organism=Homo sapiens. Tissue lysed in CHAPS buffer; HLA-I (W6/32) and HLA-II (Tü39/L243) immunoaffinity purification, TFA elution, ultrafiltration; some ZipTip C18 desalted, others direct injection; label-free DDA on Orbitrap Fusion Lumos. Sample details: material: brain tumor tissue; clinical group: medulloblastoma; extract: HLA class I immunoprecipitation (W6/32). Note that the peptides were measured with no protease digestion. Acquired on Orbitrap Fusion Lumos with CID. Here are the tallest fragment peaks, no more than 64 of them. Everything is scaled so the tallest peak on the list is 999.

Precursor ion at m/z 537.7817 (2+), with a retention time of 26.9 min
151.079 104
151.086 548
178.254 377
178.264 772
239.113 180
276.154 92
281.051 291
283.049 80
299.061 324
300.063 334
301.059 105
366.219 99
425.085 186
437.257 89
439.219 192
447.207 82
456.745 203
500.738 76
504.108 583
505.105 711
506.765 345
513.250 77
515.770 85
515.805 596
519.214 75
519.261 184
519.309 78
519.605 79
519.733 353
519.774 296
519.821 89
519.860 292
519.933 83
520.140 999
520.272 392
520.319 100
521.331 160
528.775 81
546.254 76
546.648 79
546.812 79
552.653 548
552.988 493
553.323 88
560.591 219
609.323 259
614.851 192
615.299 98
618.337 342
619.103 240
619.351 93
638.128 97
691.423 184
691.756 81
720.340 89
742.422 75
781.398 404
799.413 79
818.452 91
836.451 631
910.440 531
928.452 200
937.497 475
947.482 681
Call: HTNIGLYEK (99%)
Mods: none
Chemical formula: C48H75N13O15
Matched intensity: 21%
Bond coverage: 6 of 8
Precursor neutral mass: 1073.549 Da
Assignments: b2 = 239.113, y2 = 276.154, y3 = 439.219, precursor-18(2+) = 528.775, y5 = 609.323, b6-18 = 618.337, b7-18 = 781.398, b7 = 799.413, y7 = 836.451, b8-18 = 910.440, b8 = 928.452, y8 = 937.497